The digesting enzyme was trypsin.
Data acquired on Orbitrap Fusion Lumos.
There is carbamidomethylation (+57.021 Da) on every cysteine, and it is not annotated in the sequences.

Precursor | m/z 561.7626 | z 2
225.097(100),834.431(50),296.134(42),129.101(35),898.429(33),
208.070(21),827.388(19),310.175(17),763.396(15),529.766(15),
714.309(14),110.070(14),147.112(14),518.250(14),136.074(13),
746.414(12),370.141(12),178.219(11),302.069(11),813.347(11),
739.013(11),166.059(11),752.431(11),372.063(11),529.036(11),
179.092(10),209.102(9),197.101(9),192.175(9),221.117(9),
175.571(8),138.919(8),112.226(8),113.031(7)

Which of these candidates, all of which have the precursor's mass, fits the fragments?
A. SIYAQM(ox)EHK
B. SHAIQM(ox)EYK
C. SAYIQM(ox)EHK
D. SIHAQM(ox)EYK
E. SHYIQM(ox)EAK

Best fit: B

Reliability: confident, 99%
Annotation:
225.097  b2
834.431  y7-CH4SO
296.134  b3
129.101  y1-H2O
898.429  y7
827.388  y6
310.175  y2
763.396  y6-CH4SO
529.766  prec-CH4SO(2+)
714.309  y5
110.070  immonium H
147.112  y1
518.250  y8(2+)
136.074  immonium Y
813.347  b7
209.102  internal-HA
197.101  a2